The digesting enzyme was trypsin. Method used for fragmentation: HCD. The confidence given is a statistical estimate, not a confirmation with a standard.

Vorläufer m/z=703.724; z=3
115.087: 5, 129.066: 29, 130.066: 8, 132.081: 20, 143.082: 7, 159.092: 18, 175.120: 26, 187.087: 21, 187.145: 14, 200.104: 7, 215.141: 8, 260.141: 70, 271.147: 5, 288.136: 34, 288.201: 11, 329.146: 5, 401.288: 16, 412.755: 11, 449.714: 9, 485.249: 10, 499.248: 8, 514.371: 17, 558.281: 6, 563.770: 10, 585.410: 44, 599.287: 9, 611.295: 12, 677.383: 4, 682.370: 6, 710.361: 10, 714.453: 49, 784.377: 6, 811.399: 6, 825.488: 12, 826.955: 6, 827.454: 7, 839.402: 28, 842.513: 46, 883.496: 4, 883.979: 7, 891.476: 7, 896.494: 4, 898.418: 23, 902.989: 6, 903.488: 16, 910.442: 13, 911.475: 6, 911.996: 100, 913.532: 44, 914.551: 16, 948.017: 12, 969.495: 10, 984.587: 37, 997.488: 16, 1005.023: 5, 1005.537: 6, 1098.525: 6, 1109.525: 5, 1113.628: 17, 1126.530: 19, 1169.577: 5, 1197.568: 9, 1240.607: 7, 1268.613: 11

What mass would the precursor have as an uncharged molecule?
2108.150 Da; that is (m/z − 1.00728) times 3.

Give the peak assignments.
175.12 is y1 +R; 288.20 is y2 +L; 401.29 is y3 +L; 514.37 is y4 +L; 585.41 is y5 +A; 714.45 is y6 +E; 842.51 is y7 +Q; 984.59 is y9 +AA; 288.14 is b2 +TW; 558.28 is b5 +GGR; 784.38 is b7 +PE; 898.42 is b8 +N; 449.71 is b8^2; 997.49 is b9 +V; 499.25 is b9^2; 825.49 is y7-17; 412.76 is y7-18^2; 260.14 is a2; 969.50 is a9; 115.09 is int(AA-28); 143.08 is int(AA); 200.10 is int(AQ); 329.15 is int(AQE); 159.09 is imm. W

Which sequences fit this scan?
TWGGRPENVKAAQEALLLR (confidence 0.99)